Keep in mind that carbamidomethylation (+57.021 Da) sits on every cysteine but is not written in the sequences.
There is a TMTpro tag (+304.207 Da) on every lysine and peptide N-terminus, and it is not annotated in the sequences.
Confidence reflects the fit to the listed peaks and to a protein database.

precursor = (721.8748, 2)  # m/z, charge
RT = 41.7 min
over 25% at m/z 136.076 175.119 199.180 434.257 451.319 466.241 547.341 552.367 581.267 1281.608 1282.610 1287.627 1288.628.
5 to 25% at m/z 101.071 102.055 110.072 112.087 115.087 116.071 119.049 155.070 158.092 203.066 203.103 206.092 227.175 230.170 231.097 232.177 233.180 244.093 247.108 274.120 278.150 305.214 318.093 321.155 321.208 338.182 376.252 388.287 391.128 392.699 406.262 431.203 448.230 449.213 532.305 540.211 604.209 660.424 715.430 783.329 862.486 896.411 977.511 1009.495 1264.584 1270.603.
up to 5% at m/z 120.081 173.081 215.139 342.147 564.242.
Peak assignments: {"175.119": "y1 +R", "338.182": "y2 +Y", "466.241": "y3 +Q", "581.267": "y4 +N[Deamidated]", "783.329": "y6 +SD", "896.411": "y7 +I", "1009.495": "y8 +L", "434.257": "b1 +E", "547.341": "b2 +L", "660.424": "b3 +I", "862.486": "b5 +SD", "977.511": "b6 +N[Deamidated]", "158.092": "y1-NH3", "321.155": "y2-NH3", "448.230": "y3-H2O", "449.213": "y3-NH3", "564.242": "y4-NH3", "406.262": "a1", "199.180": "int. LI-CO", "203.066": "int. SD", "227.175": "int. LI", "244.093": "int. N[Deamidated]Q", "318.093": "int. SDN[Deamidated]", "101.071": "imm. Q", "102.055": "imm. E", "112.087": "imm. R-NH3", "136.076": "imm. Y", "305.214": "whole tag"}
Suggested sequence: ELISDN[Deamidated]QYR, 0.99
Modifications: deamidation on N6; Elemental formula: C56[13C]7H100N14[15N]2O22; Theoretical neutral mass: 1441.7374 Da; Precursor mass error: -1.6 ppm; Matched intensity: 56%; Bonds covered: 7 of 8; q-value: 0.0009; Order not shown by the fragments: S4-D5

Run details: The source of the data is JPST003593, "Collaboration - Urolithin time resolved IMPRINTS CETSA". Species of origin: Homo sapiens. Recorded for this sample: strain: HEK293; material: cells; fraction: 2. Enzyme: trypsin. Setup: Q Exactive, HCD.